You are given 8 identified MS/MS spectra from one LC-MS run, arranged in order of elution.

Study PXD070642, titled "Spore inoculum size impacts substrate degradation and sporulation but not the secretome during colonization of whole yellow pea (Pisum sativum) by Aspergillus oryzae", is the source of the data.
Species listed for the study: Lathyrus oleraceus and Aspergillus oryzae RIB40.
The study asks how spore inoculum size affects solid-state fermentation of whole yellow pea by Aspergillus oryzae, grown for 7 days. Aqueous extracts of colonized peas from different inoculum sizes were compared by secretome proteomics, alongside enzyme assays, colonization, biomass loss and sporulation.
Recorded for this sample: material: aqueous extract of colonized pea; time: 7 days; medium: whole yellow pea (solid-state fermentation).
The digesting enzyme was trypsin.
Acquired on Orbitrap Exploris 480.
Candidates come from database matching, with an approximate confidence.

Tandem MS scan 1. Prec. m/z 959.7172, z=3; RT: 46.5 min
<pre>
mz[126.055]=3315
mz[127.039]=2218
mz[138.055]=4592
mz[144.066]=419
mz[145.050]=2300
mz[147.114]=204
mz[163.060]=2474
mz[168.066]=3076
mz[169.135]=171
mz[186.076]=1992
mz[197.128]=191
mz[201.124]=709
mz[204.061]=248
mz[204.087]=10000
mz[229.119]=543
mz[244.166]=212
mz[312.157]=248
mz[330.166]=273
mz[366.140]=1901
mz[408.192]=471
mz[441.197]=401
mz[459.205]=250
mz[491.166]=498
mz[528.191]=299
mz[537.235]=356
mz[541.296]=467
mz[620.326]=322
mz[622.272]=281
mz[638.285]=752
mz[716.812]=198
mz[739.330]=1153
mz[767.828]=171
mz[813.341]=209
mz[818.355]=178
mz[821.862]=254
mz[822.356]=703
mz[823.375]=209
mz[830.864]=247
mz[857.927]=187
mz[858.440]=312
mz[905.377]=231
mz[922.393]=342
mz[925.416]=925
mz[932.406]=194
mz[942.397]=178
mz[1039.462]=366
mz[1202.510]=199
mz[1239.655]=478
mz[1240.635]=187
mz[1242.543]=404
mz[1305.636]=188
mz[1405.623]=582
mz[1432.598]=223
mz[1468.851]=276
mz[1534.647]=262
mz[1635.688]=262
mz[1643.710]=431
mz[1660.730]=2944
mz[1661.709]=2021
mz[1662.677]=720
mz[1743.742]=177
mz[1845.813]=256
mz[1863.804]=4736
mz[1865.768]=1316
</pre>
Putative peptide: DLTEYN[Glycan:HexNAc2Hex5]WTTEC[Carbamidomethyl]TK (confidence 0.90)
Calculated mass: 2876.1315 Da
Protein: DNA, SC005 (AO090005001484, Q2UPW2)
Residues: 355-367
Organism: Aspergillus oryzae
Precursor neutral mass: 2876.130 Da
Labelled peaks: 138.06 is oxonium HexNAc fragment, 144.07 is oxonium HexNAc fragment, 147.11 is y1, 168.07 is oxonium HexNAc-2H2O, 186.08 is oxonium HexNAc-H2O, 201.12 is a2, 204.09 is oxonium HexNAc, 229.12 is b2, 312.16 is b3-H2O, 330.17 is b3, 366.14 is oxonium HexHexNAc, 408.19 is y3, 441.20 is b4-H2O, 459.21 is b4, 528.19 is oxonium Hex2HexNAc, 537.24 is y4, 622.27 is b5, 638.29 is y5, 716.81 is y11++, 739.33 is y6, 830.86 is Y0++, 905.38 is b7-NH3, 922.39 is b7, 925.42 is y7, 932.41 is Y1++, 1039.46 is y8, 1202.51 is y9, 1432.60 is y11, 1660.73 is Y0, 1863.80 is Y1

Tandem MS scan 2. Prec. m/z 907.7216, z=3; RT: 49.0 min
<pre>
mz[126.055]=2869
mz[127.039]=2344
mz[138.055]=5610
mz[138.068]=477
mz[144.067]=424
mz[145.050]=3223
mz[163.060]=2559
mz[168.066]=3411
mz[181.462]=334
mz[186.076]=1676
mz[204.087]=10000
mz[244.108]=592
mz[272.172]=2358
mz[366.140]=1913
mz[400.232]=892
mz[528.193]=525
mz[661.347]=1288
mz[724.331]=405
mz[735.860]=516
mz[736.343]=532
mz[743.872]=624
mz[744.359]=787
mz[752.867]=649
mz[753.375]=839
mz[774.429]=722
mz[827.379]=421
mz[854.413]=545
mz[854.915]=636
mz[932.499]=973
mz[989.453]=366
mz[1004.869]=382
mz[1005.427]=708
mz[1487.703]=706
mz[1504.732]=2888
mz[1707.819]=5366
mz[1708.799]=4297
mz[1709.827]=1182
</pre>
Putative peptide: GWNTN[Glycan:HexNAc2Hex5]GTLNFQPR (confidence 0.90)
Calculated mass: 2720.1447 Da
Protein: DNA, SC005 (AO090005001347, Q2UQ90)
Residues: 126-138
Organism: Aspergillus oryzae
Precursor neutral mass: 2720.143 Da
Labelled peaks: 138.06 is oxonium HexNAc fragment, 144.07 is oxonium HexNAc fragment, 168.07 is oxonium HexNAc-2H2O, 186.08 is oxonium HexNAc-H2O, 204.09 is oxonium HexNAc, 244.11 is b2, 272.17 is y2, 366.14 is oxonium HexHexNAc, 400.23 is y3, 528.19 is oxonium Hex2HexNAc, 661.35 is y5, 752.87 is Y0++, 753.38 is Y0++ isotope, 774.43 is y6, 827.38 is b8-NH3, 854.41 is Y1++, 854.92 is Y1++ isotope, 932.50 is y8, 1504.73 is Y0, 1707.82 is Y1

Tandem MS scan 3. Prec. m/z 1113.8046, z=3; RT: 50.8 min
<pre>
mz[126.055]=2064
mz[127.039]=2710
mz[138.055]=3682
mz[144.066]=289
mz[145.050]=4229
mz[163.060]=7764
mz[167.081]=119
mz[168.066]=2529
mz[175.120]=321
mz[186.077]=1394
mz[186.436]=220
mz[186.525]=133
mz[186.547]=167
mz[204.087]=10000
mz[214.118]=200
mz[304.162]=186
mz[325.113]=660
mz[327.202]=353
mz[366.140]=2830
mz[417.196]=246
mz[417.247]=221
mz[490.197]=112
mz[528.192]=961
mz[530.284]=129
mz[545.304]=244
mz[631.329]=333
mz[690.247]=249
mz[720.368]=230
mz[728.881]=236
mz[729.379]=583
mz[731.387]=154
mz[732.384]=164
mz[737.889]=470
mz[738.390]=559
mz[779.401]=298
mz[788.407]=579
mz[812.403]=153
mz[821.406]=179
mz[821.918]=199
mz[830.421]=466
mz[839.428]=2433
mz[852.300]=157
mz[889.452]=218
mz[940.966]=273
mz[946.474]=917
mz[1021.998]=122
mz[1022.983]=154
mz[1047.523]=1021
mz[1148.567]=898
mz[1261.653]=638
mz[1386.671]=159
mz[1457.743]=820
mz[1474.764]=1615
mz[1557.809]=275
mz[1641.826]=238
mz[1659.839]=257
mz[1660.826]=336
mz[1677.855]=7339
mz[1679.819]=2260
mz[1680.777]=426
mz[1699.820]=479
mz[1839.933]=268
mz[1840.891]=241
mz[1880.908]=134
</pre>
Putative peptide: VN[Glycan:HexNAc2Hex9]LTTGTGWQLER (confidence 0.90)
Calculated mass: 3338.3918 Da
Protein: Probable beta-glucosidase A (bglA, Q2UUD6)
Residues: 61-73
Organism: Aspergillus oryzae
Precursor neutral mass: 3338.392 Da
Labelled peaks: 138.06 is oxonium HexNAc fragment, 144.07 is oxonium HexNAc fragment, 168.07 is oxonium HexNAc-2H2O, 175.12 is y1, 186.08 is oxonium HexNAc-H2O, 204.09 is oxonium HexNAc, 214.12 is b2, 304.16 is y2, 327.20 is b3, 366.14 is oxonium HexHexNAc, 417.25 is y3, 528.19 is oxonium Hex2HexNAc, 545.30 is y4, 631.33 is y11++, 731.39 is y5, 737.89 is Y0++, 738.39 is Y0++ isotope, 788.41 is y6, 839.43 is Y1++, 889.45 is y7, 940.97 is Y2++, 946.47 is y8, 1022.00 is Y3++, 1047.52 is y9, 1148.57 is y10, 1261.65 is y11, 1474.76 is Y0, 1677.86 is Y1, 1880.91 is Y2

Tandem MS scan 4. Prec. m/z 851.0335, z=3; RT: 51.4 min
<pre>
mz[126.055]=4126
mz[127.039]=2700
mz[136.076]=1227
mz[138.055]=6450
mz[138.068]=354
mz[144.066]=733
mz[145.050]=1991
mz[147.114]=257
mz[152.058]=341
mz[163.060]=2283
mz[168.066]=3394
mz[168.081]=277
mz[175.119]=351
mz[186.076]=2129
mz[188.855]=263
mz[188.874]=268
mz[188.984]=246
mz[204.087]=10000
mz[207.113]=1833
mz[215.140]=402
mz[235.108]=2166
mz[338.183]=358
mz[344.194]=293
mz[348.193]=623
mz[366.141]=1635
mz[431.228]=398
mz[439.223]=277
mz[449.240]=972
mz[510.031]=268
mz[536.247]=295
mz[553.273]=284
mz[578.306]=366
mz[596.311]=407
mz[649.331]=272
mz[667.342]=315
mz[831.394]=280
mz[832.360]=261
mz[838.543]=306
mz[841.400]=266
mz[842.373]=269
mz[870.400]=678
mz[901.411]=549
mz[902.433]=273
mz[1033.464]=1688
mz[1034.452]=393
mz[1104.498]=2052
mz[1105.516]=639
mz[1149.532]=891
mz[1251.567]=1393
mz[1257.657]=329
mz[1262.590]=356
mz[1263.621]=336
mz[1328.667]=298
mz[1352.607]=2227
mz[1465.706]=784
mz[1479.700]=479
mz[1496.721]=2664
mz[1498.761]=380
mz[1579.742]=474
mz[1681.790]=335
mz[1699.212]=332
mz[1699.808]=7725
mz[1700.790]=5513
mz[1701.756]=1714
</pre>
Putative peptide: AYITFAYN[Glycan:HexNAc2Hex4]NTYR (confidence 0.90)
Calculated mass: 2550.0796 Da
Protein: Carboxypeptidase (AO090012000706, Q2UC77)
Residues: 247-258
Organism: Aspergillus oryzae
Precursor neutral mass: 2550.079 Da
Labelled peaks: 136.08 is imm Y, 138.06 is oxonium HexNAc fragment, 144.07 is oxonium HexNAc fragment, 168.07 is oxonium HexNAc-2H2O, 175.12 is y1, 186.08 is oxonium HexNAc-H2O, 204.09 is oxonium HexNAc, 207.11 is a2, 215.14 is internal IT, 235.11 is b2, 338.18 is y2, 348.19 is b3, 366.14 is oxonium HexHexNAc, 431.23 is b4-H2O, 449.24 is b4, 536.25 is y4-NH3, 553.27 is y4, 596.31 is b5, 649.33 is b6-H2O, 667.34 is b6, 901.41 is y7, 1149.53 is y9, 1496.72 is Y0, 1699.81 is Y1

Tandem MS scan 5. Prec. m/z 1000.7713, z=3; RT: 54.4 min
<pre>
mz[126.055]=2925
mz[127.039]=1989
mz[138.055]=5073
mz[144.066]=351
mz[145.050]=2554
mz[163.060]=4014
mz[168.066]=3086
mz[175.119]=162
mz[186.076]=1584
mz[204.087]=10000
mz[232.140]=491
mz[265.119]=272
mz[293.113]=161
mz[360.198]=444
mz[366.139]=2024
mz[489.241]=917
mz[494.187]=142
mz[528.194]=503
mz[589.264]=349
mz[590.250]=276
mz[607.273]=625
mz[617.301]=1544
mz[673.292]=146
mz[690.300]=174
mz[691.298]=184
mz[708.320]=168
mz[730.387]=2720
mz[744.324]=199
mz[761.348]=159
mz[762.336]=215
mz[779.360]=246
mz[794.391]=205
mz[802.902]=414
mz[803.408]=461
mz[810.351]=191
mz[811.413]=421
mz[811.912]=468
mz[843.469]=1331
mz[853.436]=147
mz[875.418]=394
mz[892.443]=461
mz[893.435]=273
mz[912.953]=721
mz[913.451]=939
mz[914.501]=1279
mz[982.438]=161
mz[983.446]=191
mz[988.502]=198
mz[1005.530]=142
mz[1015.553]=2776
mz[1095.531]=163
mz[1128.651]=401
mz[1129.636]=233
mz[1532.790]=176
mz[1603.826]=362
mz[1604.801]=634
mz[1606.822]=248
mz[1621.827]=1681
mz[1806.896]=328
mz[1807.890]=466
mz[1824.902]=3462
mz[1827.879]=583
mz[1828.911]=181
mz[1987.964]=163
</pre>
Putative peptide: EYSN[Glycan:HexNAc2Hex6]ITAILQEQGR (confidence 0.90)
Calculated mass: 2999.2864 Da
Protein: Ribonuclease T2 (rntB, P10281)
Residues: 90-103
Organism: Aspergillus oryzae
Precursor neutral mass: 2999.292 Da
Labelled peaks: 138.06 is oxonium HexNAc fragment, 144.07 is oxonium HexNAc fragment, 168.07 is oxonium HexNAc-2H2O, 175.12 is y1, 186.08 is oxonium HexNAc-H2O, 204.09 is oxonium HexNAc, 232.14 is y2, 265.12 is a2, 293.11 is b2, 360.20 is y3, 366.14 is oxonium HexHexNAc, 489.24 is y4, 494.19 is b4, 528.19 is oxonium Hex2HexNAc, 589.26 is b5-H2O, 590.25 is b5-NH3, 607.27 is b5, 617.30 is y5, 690.30 is b6-H2O, 691.30 is b6-NH3, 708.32 is b6, 730.39 is y6, 761.35 is b7-H2O, 762.34 is b7-NH3, 779.36 is b7, 811.41 is Y0++, 811.91 is Y0++ isotope, 843.47 is y7, 875.42 is b8-NH3, 892.44 is b8, 912.95 is Y1++, 913.45 is Y1++ isotope, 914.50 is y8, 988.50 is b9-NH3, 1005.53 is b9, 1015.55 is y9, 1095.53 is Y3++, 1128.65 is y10, 1621.83 is Y0, 1824.90 is Y1

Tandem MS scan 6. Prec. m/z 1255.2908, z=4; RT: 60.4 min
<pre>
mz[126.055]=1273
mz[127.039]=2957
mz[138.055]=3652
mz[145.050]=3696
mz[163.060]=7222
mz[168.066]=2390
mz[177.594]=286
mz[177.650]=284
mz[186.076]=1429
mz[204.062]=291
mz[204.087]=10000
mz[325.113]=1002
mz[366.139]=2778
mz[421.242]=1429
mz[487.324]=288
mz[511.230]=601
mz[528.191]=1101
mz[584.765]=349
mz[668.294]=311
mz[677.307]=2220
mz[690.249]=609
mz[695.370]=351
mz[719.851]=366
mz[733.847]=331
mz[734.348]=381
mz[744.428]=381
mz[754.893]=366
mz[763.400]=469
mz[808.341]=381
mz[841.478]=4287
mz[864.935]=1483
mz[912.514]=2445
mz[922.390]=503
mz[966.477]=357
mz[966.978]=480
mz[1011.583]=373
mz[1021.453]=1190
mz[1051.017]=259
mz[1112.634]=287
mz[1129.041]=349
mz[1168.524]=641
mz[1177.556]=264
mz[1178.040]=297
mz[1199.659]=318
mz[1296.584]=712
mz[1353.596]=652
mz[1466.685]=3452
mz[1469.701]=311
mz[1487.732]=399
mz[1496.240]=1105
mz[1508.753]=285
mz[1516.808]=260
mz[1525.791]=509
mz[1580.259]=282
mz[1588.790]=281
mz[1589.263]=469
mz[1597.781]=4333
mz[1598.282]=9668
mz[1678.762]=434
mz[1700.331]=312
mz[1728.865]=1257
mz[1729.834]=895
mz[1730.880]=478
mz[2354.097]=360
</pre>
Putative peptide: RDYNC[Carbamidomethyl]VNVFQGIPDN[Glycan:HexNAc2Hex10]STVAPGAEINIK (confidence 0.90)
Calculated mass: 5017.1426 Da
Protein: DNA, SC012 (AO090012000708, Q2UC76)
Residues: 28-54
Organism: Aspergillus oryzae
Precursor neutral mass: 5017.134 Da
Labelled peaks: 138.06 is oxonium HexNAc fragment, 168.07 is oxonium HexNAc-2H2O, 186.08 is oxonium HexNAc-H2O, 204.09 is oxonium HexNAc, 366.14 is oxonium HexHexNAc, 421.24 is y8++, 487.32 is y4, 511.23 is b8++, 528.19 is oxonium Hex2HexNAc, 584.77 is b9++, 668.29 is b11-H2O++, 677.31 is b11++, 733.85 is b12++, 734.35 is b12++ isotope, 744.43 is y7, 754.89 is y15-NH3++, 763.40 is y15++, 808.34 is b6, 841.48 is y8, 912.51 is y9, 922.39 is b7, 1011.58 is y10, 1021.45 is b8, 1112.63 is y11, 1168.52 is b9, 1199.66 is y12, 1296.58 is b10, 1353.60 is b11, 1466.69 is b12, 1496.24 is Y0++, 1508.75 is y15-NH3, 1525.79 is y15, 1597.78 is Y1++, 1598.28 is Y1++ isotope, 1678.76 is b14

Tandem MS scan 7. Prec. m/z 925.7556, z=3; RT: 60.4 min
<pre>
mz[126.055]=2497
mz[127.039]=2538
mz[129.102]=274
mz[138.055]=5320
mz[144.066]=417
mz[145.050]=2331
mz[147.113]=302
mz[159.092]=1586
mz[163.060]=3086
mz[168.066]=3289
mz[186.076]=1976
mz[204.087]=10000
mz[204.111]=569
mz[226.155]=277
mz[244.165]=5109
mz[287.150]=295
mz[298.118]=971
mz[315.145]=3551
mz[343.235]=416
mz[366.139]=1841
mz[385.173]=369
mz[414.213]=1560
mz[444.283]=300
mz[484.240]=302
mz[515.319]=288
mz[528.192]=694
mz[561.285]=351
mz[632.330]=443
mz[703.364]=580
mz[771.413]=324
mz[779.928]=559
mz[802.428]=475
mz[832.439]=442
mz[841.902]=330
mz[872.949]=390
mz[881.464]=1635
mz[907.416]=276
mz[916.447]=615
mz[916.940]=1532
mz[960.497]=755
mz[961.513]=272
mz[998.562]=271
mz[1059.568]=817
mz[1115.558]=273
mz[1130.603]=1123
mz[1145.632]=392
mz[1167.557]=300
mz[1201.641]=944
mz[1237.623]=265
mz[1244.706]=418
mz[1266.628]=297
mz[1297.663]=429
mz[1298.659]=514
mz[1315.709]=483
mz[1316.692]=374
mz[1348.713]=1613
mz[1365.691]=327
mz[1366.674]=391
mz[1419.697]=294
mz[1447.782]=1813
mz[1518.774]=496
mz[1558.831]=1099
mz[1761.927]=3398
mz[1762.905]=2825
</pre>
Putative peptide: WQVFAAVQN[Glycan:HexNAc2Hex5]ATVPK (confidence 0.90)
Calculated mass: 2774.2532 Da
Protein: DNA, SC005 (AO090005000897, Q2URB2)
Residues: 151-164
Organism: Aspergillus oryzae
Precursor neutral mass: 2774.245 Da
Labelled peaks: 129.10 is y1-H2O, 138.06 is oxonium HexNAc fragment, 144.07 is oxonium HexNAc fragment, 147.11 is y1, 159.09 is imm W, 168.07 is oxonium HexNAc-2H2O, 186.08 is oxonium HexNAc-H2O, 204.09 is oxonium HexNAc, 226.16 is y2-H2O, 244.17 is y2, 287.15 is a2, 298.12 is b2-NH3, 315.15 is b2, 343.24 is y3, 366.14 is oxonium HexHexNAc, 414.21 is b3, 444.28 is y4, 515.32 is y5, 528.19 is oxonium Hex2HexNAc, 561.29 is b4, 703.36 is b6, 779.93 is Y0++, 802.43 is b7, 881.46 is Y1++, 998.56 is y10, 1115.56 is b10, 1145.63 is y11, 1244.71 is y12, 1297.66 is b12-H2O, 1298.66 is b12-NH3, 1558.83 is Y0, 1761.93 is Y1

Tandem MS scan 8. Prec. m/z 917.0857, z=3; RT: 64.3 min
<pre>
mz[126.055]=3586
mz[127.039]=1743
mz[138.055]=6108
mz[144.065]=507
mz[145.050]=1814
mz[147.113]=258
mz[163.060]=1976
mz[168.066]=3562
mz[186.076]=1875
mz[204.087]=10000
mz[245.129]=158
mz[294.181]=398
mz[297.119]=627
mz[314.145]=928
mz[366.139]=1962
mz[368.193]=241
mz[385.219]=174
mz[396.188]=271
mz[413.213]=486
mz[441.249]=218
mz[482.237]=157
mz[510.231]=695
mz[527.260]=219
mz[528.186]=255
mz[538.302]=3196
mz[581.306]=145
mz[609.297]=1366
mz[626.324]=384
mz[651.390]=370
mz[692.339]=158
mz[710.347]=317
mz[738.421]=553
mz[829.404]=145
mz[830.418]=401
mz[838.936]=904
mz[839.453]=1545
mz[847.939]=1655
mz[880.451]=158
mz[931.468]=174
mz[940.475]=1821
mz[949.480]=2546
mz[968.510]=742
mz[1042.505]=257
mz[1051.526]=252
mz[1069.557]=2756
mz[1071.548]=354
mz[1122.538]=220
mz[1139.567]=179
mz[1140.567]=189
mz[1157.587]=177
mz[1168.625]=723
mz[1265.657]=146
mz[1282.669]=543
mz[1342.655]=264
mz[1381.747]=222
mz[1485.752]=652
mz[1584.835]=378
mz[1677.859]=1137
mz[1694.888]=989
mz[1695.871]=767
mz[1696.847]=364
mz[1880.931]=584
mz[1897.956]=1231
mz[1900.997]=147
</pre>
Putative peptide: QGQVN[Glycan:HexNAc2Hex4]VTETSLPFFK (confidence 0.90)
Calculated mass: 2748.2376 Da
Protein: glucan 1,4-alpha-glucosidase (AO090003000321, Q2ULP9)
Residues: 365-379
Organism: Aspergillus oryzae
Precursor neutral mass: 2748.235 Da
Labelled peaks: 138.06 is oxonium HexNAc fragment, 144.07 is oxonium HexNAc fragment, 147.11 is y1, 168.07 is oxonium HexNAc-2H2O, 186.08 is oxonium HexNAc-H2O, 204.09 is oxonium HexNAc, 245.13 is internal PF, 294.18 is y2, 297.12 is b3-NH3, 314.15 is b3, 366.14 is oxonium HexHexNAc, 385.22 is a4, 396.19 is b4-NH3, 413.21 is b4, 441.25 is y3, 510.23 is b5-NH3, 527.26 is b5, 528.19 is oxonium Hex2HexNAc, 538.30 is y4, 609.30 is b6-NH3, 626.32 is b6, 651.39 is y5, 710.35 is b7-NH3, 738.42 is y6, 839.45 is y7, 847.94 is Y0++, 949.48 is Y1++, 968.51 is y8, 1069.56 is y9, 1139.57 is b11-H2O, 1140.57 is b11-NH3, 1157.59 is b11, 1168.63 is y10, 1265.66 is y11-NH3, 1282.67 is y11, 1381.75 is y12, 1694.89 is Y0, 1897.96 is Y1